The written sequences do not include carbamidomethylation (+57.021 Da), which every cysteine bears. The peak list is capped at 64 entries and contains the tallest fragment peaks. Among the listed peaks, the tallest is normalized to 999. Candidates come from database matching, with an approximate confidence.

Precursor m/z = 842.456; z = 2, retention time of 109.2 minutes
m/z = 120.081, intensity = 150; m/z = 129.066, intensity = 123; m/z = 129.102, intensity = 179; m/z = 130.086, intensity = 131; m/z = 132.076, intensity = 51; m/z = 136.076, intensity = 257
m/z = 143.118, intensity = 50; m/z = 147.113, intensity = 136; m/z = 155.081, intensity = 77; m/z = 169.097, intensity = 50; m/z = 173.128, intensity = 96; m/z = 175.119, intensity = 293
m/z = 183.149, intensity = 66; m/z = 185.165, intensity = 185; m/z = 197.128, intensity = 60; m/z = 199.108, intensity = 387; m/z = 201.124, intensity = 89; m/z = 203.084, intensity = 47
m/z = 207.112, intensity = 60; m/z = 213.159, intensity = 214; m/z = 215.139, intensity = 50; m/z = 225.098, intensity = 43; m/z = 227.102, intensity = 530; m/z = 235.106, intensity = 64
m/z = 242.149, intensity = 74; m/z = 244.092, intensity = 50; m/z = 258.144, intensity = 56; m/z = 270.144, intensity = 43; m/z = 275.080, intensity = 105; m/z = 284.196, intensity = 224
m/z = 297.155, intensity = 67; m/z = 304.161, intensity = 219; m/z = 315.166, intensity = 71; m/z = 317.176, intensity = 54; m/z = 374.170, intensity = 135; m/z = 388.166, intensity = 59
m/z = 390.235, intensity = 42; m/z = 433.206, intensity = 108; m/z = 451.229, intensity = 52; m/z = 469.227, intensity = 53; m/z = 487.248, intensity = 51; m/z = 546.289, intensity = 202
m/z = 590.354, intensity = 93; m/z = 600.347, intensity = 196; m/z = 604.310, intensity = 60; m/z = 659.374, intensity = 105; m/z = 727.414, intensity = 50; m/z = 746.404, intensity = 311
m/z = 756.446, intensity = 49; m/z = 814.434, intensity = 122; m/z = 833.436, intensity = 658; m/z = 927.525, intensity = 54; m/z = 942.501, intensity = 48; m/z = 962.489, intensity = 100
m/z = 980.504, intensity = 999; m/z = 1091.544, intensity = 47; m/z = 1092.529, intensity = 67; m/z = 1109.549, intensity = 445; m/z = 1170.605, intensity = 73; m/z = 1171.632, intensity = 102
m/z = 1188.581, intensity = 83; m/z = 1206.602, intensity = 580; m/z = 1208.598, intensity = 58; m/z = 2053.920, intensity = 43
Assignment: LVAMVNELSHSISGVK (prob. 90%)
Mods: none
Formula: C73H126N20O23S
Calculated mass: 1682.9025 Da
Protein: Putative copii-coated vesicle membrane protein P24 (G4VE02)
Precursor neutral mass: 1682.897 Da
Annotation:
147.11: y1
390.24: y4
590.35: y6
727.41: y7
814.43: y8
927.53: y9
1170.61: y11
213.16: b2
284.20: b3
129.10: y1-H2O
130.09: y1-NH3
185.17: a2

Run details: The sample was taken from Schistosoma mansoni. The protein sample was treated with trypsin for digestion.